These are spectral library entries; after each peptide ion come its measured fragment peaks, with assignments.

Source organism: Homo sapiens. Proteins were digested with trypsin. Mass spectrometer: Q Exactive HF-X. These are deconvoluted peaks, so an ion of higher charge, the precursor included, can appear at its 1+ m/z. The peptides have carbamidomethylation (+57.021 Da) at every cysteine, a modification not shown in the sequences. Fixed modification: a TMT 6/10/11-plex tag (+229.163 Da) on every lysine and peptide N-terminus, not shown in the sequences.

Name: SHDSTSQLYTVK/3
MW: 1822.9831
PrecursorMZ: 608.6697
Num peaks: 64
101.071 9 Imm-Q
133.043 6
136.076 20 Imm-Y
156.123 5
173.150 5
175.119 4
225.098 7
226.082 6
230.170 76 whole tag
235.119 7
315.259 7
329.193 5
330.270 5
343.254 8
376.276 57 y1
475.232 6
475.345 10 y2
477.235 4
479.241 4
489.361 13
536.307 10
569.288 15 b3
576.392 16 y3
600.408 14
633.360 100
656.320 11 b4
674.441 13
721.346 5
729.539 12
732.429 16
739.357 9 b5-H2O
739.455 13 y4
757.368 7 b5
757.534 25
811.455 8
826.389 10 b6-H2O
833.488 7
837.504 4
843.413 4
861.426 7
954.448 8 b7-H2O
955.554 6
963.651 18
972.460 8 b7
991.646 38
1036.641 6
1048.662 15
1064.699 21
1067.589 13
1074.684 16
1092.694 33
1119.743 4
1163.768 19
1173.753 6
1191.763 21
1354.797 8
1469.822 4
1481.869 8
1507.853 5
1513.875 5
1649.976 10
1667.993 63
1806.103 12
1824.115 90
Reliability: 0.99